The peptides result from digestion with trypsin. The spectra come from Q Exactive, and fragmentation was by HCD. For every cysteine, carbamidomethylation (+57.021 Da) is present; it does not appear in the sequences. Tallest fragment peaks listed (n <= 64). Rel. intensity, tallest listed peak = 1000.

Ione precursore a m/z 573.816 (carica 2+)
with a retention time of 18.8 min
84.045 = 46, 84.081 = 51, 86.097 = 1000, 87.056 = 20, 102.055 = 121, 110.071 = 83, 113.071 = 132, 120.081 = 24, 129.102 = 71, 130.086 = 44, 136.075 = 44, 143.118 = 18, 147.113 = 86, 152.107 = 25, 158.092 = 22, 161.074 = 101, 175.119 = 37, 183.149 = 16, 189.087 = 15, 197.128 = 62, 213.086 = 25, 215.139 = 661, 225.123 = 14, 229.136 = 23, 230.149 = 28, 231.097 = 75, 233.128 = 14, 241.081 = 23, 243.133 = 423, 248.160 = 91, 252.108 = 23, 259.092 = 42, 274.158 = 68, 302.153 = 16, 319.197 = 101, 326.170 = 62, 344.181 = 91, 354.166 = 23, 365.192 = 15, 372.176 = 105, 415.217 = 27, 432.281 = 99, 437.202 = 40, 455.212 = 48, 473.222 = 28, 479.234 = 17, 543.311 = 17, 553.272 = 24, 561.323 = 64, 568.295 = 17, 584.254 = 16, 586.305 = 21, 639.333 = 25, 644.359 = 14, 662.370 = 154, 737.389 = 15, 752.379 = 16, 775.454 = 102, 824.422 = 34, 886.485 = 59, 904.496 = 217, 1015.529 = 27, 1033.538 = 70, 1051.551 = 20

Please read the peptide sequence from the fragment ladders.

The neutral mass of the precursor (m/z 573.816, 2+) is 1145.617 Da.

y series, read from the C-terminus, beginning at water plus a proton (19.018):
y1 147.113: +128.095 = K
y2 248.160: +101.047 = T
y3 319.197: +71.037 = A
y4 432.281: +113.084 = L/I
y5 561.323: +129.042 = E
y6 662.370: +101.047 = T
y7 775.454: +113.084 = L/I
y8 904.496: +129.042 = E
y9 1033.538: +129.042 = E
Last y ion to whole peptide (MH+): 113.09 = L/I

b ladder as read from the N-terminus, with a proton (1.007) as the base:
b2 243.133: +242.126 = a gap that may be E + L/I, or K + N (this step gives no order)
b3 372.176: +129.043 = E
b5 586.305: +214.129 = a gap that may be L/I + T (this step gives no order)

Sequence matched: LEELTELATK (theoretical mass 1145.618 Da). The steps do not tell L from I, so the letters chosen there are not shown by the ladders.

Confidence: almost certain, 99%
Fragment ions: 147.113 -> y1, 248.160 -> y2, 319.197 -> y3, 432.281 -> y4, 561.323 -> y5, 662.370 -> y6, 775.454 -> y7, 904.496 -> y8, 1033.538 -> y9, 243.133 -> b2, 372.176 -> b3, 586.305 -> b5, 129.102 -> y1-H2O, 130.086 -> y1-NH3, 230.149 -> y2-H2O, 543.311 -> y5-H2O, 644.359 -> y6-H2O, 886.485 -> y8-H2O, 1015.529 -> y9-H2O, 225.123 -> b2-H2O, 354.166 -> b3-H2O, 568.295 -> b5-H2O, 215.139 -> a2, 344.181 -> a3, 213.086 -> internal TE-H2O, 231.097 -> internal TE, 241.081 -> internal EE-H2O, 259.092 -> internal EE, 415.217 -> internal TELA, 473.222 -> internal EELT, 84.045 -> imm E-H2O, 84.081 -> imm K-NH3, 86.097 -> imm L/I, 102.055 -> imm E